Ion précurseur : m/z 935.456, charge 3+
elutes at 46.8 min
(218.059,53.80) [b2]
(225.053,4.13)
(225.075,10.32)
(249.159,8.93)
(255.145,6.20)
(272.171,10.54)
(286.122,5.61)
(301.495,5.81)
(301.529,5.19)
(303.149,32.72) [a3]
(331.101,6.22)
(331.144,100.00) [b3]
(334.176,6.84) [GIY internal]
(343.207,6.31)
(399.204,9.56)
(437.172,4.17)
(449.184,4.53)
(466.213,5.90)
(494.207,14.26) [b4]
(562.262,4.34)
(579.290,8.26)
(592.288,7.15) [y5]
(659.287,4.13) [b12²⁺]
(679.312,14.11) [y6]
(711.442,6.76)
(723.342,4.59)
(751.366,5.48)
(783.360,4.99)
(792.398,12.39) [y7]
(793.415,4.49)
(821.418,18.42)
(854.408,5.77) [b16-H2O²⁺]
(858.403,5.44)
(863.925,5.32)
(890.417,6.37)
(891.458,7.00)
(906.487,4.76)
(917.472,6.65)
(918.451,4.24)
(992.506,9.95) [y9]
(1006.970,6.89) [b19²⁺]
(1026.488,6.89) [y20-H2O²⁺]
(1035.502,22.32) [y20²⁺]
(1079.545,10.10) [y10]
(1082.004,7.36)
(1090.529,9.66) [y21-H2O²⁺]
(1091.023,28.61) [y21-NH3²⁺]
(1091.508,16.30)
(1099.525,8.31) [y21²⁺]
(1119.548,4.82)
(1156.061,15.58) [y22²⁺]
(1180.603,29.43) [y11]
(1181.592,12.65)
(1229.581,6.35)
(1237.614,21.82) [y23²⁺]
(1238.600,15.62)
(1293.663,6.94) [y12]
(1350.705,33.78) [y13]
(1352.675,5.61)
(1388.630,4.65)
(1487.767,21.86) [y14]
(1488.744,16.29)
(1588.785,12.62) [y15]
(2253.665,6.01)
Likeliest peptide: C[Carbamidomethyl]GIYLQGGTEHTHGITSSLLSNTAMR (almost certain)
PTMs: carbamidomethylation on C1
Molecular formula: C117H190N36O40S2
Bond coverage: 15 of 25
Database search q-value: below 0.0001
Neutral mass: 2803.346 Da

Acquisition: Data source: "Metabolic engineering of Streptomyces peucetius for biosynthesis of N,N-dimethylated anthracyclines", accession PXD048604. The biological material was derived from Streptomyces peucetius subsp. caesius. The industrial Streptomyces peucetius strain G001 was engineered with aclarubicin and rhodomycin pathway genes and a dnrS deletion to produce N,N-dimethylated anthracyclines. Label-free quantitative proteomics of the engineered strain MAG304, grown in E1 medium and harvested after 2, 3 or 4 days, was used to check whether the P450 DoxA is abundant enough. Digestion of the proteins employed trypsin. Fragmentation: HCD; instrument: Q Exactive HF.